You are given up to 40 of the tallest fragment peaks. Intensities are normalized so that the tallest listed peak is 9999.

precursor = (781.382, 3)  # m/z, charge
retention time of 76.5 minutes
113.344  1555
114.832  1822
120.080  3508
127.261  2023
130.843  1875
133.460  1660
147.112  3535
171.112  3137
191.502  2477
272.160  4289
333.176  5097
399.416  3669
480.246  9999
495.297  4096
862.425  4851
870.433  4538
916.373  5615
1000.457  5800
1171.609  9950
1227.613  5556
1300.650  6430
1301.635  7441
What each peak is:
147.11 → y1
333.18 → y3
480.25 → y4
870.43 → y7
1171.61 → y10
1300.65 → y11
862.43 → y15++
1000.46 → y17++
171.11 → b2
272.16 → b3
120.08 → imm(F)
Leading candidate: IGTAFEATNHESTLQYVFGEK (0.99)
Modified residues: none; Elemental formula: C105H156N26O35; Share of listed intensity explained: 62%; Bonds covered: 10 of 20; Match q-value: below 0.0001

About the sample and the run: In terms of species, the sample is from Staphylococcus aureus. Protease: trypsin. Spectra were acquired on Orbitrap Fusion Lumos.